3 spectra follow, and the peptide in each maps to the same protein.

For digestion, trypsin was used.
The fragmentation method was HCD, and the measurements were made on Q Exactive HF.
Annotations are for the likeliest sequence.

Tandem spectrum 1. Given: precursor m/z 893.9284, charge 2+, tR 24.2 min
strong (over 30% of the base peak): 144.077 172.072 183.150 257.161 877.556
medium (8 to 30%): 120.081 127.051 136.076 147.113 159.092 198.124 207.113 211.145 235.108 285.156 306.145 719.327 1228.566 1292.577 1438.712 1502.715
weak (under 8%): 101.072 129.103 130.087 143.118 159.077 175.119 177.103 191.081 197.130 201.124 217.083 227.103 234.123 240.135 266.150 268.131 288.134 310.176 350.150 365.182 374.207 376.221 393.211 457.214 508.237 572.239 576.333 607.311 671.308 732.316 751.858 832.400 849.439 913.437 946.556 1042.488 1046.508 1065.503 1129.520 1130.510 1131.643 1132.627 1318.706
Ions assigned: 147.113: y(1) +K, 310.176: y(2) +Y, 457.214: y(3) +M[Oxidation], 572.239: y(4) +D, 671.308: y(5) +V, 913.437: y(7) +EI, 1042.488: y(8) +E, 1129.520: y(9) +S, 1292.577: y(10) +Y, 1502.715: y(12) +PI, 751.858: y(12)++, 172.072: b(1) +[Carbamidomethyl]-N, 285.156: b(2) +L, 129.103: y(1)-H2O, 130.087: y(1)-NH3, 393.211: y(3)-CH4SO, 508.237: y(4)-CH4SO, 607.311: y(5)-CH4SO, 849.439: y(7)-CH4SO, 1438.712: y(12)-CH4SO, 268.131: b(2)-NH3, 365.182: b(3)-NH3, 144.077: a(1), 257.161: a(2), 183.150: int(LP-CO), 211.145: int(LP), 217.083: int(SE), 374.207: int(PIY), 719.327: int(PIYSEE), 136.076: Y immonium
Top hit: [Carbamidomethyl]-NLPIYSEEIVDM[Oxidation]YK (0.85)

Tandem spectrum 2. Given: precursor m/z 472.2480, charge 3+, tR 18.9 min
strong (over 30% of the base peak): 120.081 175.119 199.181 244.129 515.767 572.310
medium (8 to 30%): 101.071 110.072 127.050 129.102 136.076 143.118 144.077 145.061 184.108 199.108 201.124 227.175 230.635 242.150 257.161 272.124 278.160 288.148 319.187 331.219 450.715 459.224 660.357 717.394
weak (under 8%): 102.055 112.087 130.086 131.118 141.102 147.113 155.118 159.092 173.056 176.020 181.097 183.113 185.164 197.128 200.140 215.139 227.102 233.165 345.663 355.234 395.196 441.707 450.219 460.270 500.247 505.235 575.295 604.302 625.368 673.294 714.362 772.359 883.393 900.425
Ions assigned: 175.119: y(1) +R, 331.219: y(2) +R, 230.635: y(3)++ +E, 575.295: y(4) +D, 288.148: y(4)++, 345.663: y(5)++ +D, 395.196: y(6)++ +V, 459.224: y(7)++ +Q, 515.767: y(8)++ +L, 572.310: y(9)++ +L, 173.056: b(1) +[Carbamidomethyl]-D, 272.124: b(2) +V, 673.294: y(5)-NH3, 772.359: y(6)-NH3, 900.425: y(7)-NH3, 450.219: y(7)-H2O++, 450.715: y(7)-NH3++, 145.061: a(1), 244.129: a(2), 199.181: int(LL-CO), 227.175: int(LL), 242.150: int(LQ), 355.234: int(LLQ), 101.071: Q immonium, 102.055: E immonium, 112.087: R-NH3 immonium
Top hit: [Carbamidomethyl]-DVLLQVDDERR (0.85)

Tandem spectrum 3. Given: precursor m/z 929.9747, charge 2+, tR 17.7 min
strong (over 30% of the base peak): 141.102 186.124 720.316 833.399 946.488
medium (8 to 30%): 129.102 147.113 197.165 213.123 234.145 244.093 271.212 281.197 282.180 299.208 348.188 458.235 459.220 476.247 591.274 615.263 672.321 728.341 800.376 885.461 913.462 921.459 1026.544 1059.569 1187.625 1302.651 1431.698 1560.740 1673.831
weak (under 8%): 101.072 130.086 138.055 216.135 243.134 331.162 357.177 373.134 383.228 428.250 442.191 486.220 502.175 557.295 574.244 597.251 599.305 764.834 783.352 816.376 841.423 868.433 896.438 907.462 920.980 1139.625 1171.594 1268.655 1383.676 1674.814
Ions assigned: 147.113: y(1) +K, 234.145: y(2) +S, 348.188: y(3) +N, 476.247: y(4) +Q, 591.274: y(5) +D, 720.316: y(6) +E, 833.399: y(7) +L, 946.488: y(8) +I, 1059.569: y(9) +I, 1187.625: y(10) +Q, 1302.651: y(11) +D, 1431.698: y(12) +E, 1560.740: y(13) +E, 1673.831: y(14) +L, 186.124: b(1) +[Carbamidomethyl]-K, 299.208: b(2) +L, 428.250: b(3) +E, 557.295: b(4) +E, 672.321: b(5) +D, 800.376: b(6) +Q, 913.462: b(7) +I, 1026.544: b(8) +I, 1139.625: b(9) +L, 129.102: y(1)-H2O, 130.086: y(1)-NH3, 216.135: y(2)-H2O, 331.162: y(3)-NH3, 458.235: y(4)-H2O, 459.220: y(4)-NH3, 574.244: y(5)-NH3, 816.376: y(7)-NH3, 281.197: b(2)-H2O, 282.180: b(2)-NH3, 783.352: b(6)-NH3, 896.438: b(7)-NH3, 271.212: a(2), 921.459: precursor-NH3++, 243.134: int(LE), 244.093: int(DQ), 357.177: int(DQI), 373.134: int(EDQ), 486.220: int(EDQI), 502.175: int(EEDQ), 101.072: Q immonium
Top hit: [Carbamidomethyl]-KLEEDQIILEDQNSK (0.90)

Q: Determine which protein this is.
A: Myosin-9 (PAL_GLEAN10015410, L5KG11).